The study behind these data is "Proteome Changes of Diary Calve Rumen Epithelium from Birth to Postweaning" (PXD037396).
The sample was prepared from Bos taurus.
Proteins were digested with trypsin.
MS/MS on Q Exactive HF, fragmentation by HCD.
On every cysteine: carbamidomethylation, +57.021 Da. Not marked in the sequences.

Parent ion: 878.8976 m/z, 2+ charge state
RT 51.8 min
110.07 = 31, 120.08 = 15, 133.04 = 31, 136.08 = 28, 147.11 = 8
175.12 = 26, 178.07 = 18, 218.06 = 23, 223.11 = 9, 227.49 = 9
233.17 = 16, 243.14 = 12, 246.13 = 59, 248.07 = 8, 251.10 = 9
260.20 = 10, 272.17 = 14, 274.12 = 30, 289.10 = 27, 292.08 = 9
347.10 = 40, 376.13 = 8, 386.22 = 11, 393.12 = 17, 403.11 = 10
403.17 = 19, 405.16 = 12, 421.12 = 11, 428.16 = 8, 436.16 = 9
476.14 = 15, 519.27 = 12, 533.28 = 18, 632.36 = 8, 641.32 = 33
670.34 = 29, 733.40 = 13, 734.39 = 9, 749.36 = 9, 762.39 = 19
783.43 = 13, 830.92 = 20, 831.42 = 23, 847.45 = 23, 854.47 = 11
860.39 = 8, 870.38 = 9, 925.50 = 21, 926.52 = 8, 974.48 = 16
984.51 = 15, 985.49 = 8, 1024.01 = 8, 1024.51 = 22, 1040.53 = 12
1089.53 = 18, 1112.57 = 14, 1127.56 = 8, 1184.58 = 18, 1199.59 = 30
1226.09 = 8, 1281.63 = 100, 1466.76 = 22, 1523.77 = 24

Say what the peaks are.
[(110.07, "immonium H"), (120.08, "immonium F"), (133.04, "a1+"), (175.12, "y1+"), (218.06, "b2+"), (272.17, "y2+"), (347.10, "b3+"), (386.22, "y3+"), (476.14, "b4+"), (533.28, "y4+"), (641.32, "y12++"), (670.34, "y5+"), (783.43, "y6+"), (854.47, "y7+"), (870.38, "precursor-NH3++"), (925.50, "y8+"), (1040.53, "y9+"), (1127.56, "y10+"), (1184.58, "y11+"), (1281.63, "y12+")]

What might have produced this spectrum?
CGEEPGSDAALHFNPR (99%)